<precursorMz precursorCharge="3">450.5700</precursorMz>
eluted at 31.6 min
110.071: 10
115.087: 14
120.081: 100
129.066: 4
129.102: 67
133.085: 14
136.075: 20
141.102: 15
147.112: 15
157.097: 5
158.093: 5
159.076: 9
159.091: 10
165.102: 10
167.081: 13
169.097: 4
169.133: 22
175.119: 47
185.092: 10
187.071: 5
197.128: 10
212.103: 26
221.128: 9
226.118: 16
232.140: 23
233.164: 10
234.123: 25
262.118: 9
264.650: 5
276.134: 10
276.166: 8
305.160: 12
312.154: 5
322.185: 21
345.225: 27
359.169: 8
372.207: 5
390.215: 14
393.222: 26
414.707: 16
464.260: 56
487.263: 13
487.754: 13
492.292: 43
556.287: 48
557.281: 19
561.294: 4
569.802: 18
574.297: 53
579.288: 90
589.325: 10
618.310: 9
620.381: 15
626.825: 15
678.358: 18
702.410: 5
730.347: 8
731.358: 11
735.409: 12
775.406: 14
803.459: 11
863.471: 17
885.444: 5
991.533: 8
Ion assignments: {"y1+ +R": 175.119, "y2+ +G": 232.140, "y3+ +L": 345.225, "y4+ +F": 492.292, "y5+ +K": 620.381, "y6+ +D": 735.409, "y7+ +Q": 863.471, "y8+ +Q": 991.533, "y9++ +F": 569.802, "y10++ +N": 626.825, "b2+ +PN": 212.103, "b3+ +F": 359.169, "y1-NH3+": 158.093, "y8-H2O++": 487.263, "y8-NH3++": 487.754, "y9-NH3++": 561.294, "y10-NH3++": 618.310, "b10-H2O++": 579.288, "NF-CO internal": 234.123, "NF internal": 262.118, "FQ internal": 276.134, "immonium F": 120.081}
Matches:
1. PNFQQDKFLGR, probability 99%
Bonds covered: 10 of 10 | Source protein: Prostaglandin-H2 D-isomerase (PTGDS, P41222) | Residues the ladder does not order: none

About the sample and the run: Origin (species): Homo sapiens. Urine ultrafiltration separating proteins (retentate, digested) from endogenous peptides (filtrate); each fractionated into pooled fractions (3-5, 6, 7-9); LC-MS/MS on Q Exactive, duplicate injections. Experimental condition: material: urine; clinical group: healthy; extract: protein fraction (ultrafiltration retentate, digested); fraction: fraction 6; method: LC-MS/MS, Q Exactive. Ion dissociation was performed by HCD.